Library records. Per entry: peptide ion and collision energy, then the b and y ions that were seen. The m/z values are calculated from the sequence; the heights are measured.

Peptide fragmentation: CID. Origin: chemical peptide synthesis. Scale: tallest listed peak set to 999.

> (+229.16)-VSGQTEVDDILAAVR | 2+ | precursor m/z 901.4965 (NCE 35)
329.239=160 b1
345.224=90 y3
416.262=130 y4
473.292=130 b3
486.280=20 y9 2+
529.346=110 y5
550.801=50 y10 2+
601.351=120 b4
642.430=999 y6
665.354=20 y12 2+
693.865=90 y13 2+
702.398=70 b5
757.457=769 y7
831.441=320 b6
872.484=230 y8
930.509=110 b7
971.552=210 y9
1045.536=450 b8
1100.595=260 y10
1160.563=709 b9
1201.642=210 y11
1273.647=210 b10
1329.701=20 y12
1386.722=220 y13
1457.769=60 b12
1473.754=370 y14
1528.806=40 b13
1627.874=60 b14

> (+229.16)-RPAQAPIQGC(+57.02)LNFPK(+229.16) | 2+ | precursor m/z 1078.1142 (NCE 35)
376.276=263 y1
386.271=175 b1
473.328=981 y2
482.301=18 b7 2+
483.324=35 b2
532.792=35 y7 2+
546.330=53 b8 2+
554.361=70 b3
574.841=53 b9 2+
620.397=245 y3
653.363=18 y9 2+
654.856=88 b10 2+
682.420=140 b4
701.889=53 y10 2+
711.398=123 b11 2+
734.440=193 y4
737.408=88 y11 2+
753.457=210 b5
768.419=368 b12 2+
801.437=70 y12 2+
836.956=105 y13 2+
841.954=368 b13 2+
847.524=210 y5
850.510=70 b6
885.482=140 y14 2+
890.480=210 b14 2+
963.594=228 b7
1007.555=245 y6
1091.652=175 b8
1148.674=105 b9
1192.635=175 y8
1305.719=105 y9
1308.704=105 b10
1402.771=350 y10
1421.788=193 b11
1473.809=175 y11
1535.831=368 b12
1601.867=53 y12
1682.900=999 b13
1769.957=438 y14
1779.953=88 b14

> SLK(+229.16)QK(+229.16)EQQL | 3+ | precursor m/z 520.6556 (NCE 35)
201.123=24 b2
260.160=83 y2
279.694=24 b3 2+
343.724=36 b4 2+
388.219=36 y3
437.763=24 y5 2+
501.793=119 y6 2+
522.352=24 b5 2+
558.381=155 b3
586.874=583 b6 2+
650.903=999 b7 2+
680.422=167 y7 2+
686.440=48 b4
714.932=71 b8 2+
874.520=24 y5